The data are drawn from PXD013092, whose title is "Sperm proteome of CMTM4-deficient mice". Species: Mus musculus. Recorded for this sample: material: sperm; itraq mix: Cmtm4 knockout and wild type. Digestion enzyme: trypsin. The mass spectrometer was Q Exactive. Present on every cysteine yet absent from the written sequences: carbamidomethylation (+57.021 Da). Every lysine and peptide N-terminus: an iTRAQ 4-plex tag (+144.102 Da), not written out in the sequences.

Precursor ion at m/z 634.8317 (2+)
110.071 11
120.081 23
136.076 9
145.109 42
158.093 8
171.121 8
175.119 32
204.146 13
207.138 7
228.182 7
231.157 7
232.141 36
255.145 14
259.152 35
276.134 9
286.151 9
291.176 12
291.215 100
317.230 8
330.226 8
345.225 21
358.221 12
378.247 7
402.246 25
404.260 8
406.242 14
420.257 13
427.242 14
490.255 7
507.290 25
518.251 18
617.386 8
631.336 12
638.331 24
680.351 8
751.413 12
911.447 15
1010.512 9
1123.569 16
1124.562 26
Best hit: NVCLMTDK (almost certain, 99%)
PTMs: only the fixed ones
Theoretical neutral mass: 1267.6508 Da
Explained intensity: 49%
From protein: Hydroxyacid-oxoacid transhydrogenase, mitochondrial (Adhfe1, Q8R0N6)
Residues: 73-80
Organism: Mus musculus
Measured neutral mass: 1267.649 Da
Stretches of unproven order: none
Interpreted peaks:
whole tag 145.11
a1 231.16
b1 259.15
y1 291.22
a2 330.23
b2 358.22
y2 406.24
a3 490.26
y3 507.29
b3 518.25
b4 631.34
y4 638.33
y5 751.41
y6 911.45
y7 1010.51